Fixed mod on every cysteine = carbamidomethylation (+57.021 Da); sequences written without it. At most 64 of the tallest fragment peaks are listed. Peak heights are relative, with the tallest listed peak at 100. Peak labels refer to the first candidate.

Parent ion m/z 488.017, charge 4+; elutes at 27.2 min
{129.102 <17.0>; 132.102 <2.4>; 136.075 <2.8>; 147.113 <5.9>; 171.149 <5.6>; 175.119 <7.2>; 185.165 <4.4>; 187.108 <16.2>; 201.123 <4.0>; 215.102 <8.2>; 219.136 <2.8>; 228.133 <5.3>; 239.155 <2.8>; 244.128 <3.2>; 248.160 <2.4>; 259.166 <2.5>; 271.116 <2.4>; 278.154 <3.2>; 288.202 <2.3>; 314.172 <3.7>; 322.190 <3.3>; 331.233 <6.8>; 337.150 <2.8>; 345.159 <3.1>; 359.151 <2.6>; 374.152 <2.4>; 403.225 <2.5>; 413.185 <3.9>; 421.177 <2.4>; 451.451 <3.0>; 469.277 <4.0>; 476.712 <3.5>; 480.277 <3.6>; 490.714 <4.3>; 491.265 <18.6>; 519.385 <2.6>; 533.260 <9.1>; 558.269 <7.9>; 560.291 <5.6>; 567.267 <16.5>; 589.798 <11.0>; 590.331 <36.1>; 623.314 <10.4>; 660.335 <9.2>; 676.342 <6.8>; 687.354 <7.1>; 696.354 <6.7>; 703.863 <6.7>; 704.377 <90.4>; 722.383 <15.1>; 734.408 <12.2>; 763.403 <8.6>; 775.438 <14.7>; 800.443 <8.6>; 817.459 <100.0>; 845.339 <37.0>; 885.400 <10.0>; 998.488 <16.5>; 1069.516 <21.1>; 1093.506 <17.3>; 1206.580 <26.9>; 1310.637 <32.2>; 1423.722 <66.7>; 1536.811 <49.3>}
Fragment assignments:
y13+ 1423.722
y14+ 1536.811
y12+ 1310.637
y1-H2O+ 129.102
a2+ 187.108
y11-NH3++ 589.798
b2+ 215.102
y3+ 331.233
y13-NH3++ 703.863
y1+ 147.113
y2-NH3+ 201.123
b3+ 314.172
Top candidate: DVVVLIDREQGGEAHLAK
ID confidence: 0.90
PTMs: none | Molecular formula: C84H141N25O28 | Cleavages seen: 7 of 17 | Protein: Uridine 5'-monophosphate synthase (CHLRE_01g048950v5, A0A2K3E7W9) | Species: Chlamydomonas reinhardtii | Order taken from the database: D1-V2, D7-H15, L16-A17
Apparently also in the isolation window: GVLNVCAIK [z=2] - y4+ 491.265, y5+ 590.331, y6+ 704.377, y7+ 817.459

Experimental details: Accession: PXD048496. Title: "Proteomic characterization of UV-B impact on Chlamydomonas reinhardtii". Source organism: Chlamydomonas reinhardtii. The study examines how UV-B exposure changes the proteome of the green alga Chlamydomonas reinhardtii, with attention to photoprotection and light-harvesting complex proteins. Cells were exposed to UV-B or kept under a UV-B-blocking filter, both under dim white light, for 16 h, in three biological replicates each. Sample details: material: cells, membrane-enriched pellet; treatment: control (UV-B blocked); time: 16 h; medium: High Salt Medium. Digested with trypsin. For these measurements the instrument was Q Exactive HF.